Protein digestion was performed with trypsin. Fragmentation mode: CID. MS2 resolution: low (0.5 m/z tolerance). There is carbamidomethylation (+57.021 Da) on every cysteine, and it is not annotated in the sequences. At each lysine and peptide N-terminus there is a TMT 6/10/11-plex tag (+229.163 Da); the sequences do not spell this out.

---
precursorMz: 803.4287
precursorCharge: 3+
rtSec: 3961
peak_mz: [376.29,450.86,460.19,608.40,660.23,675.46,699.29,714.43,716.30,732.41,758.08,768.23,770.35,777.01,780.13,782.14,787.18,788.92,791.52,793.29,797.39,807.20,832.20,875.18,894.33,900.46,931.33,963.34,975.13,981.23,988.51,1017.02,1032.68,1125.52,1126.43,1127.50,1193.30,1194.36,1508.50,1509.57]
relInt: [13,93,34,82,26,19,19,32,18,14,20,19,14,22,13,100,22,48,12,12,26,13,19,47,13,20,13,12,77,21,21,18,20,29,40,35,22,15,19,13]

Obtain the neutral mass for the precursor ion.
A neutral mass of 2407.264 Da follows from (m/z − 1.00728) × 3.

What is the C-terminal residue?
Lysine, written K.

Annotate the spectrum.
| m/z | ion |
|---|---|
| 376.29 | y_1 |
| 716.30 | y_4 |
| 787.18 | y_5 |
| 900.46 | y_6 |
| 450.86 | y_6++ |
| 608.40 | y_9++ |
| 714.43 | y_11++ |
| 758.08 | y_12++ |
| 875.18 | y_14++ |
| 931.33 | y_15++ |
| 975.13 | y_16++ |
| 1032.68 | y_17++ |
| 460.19 | b_2 |
| 660.23 | b_4 |
| 807.20 | b_5 |
| 894.33 | b_6 |
| 981.23 | b_7 |
| 1193.30 | b_9 |
| 1508.50 | b_12 |
| 1017.02 | b_17++ |
| 699.29 | y_4-NH3 |
| 770.35 | y_5-NH3 |
| 963.34 | b_7-H2O |
| 797.39 | prec-H2O+++ |
| 1194.36 | b_9 M+1 |
| 1509.57 | b_12 M+1 |

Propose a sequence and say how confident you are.
DDSIFSSPDVTDIAPSRK (99%)

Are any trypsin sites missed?
The enzyme failed to cut after R17, giving a count of 1.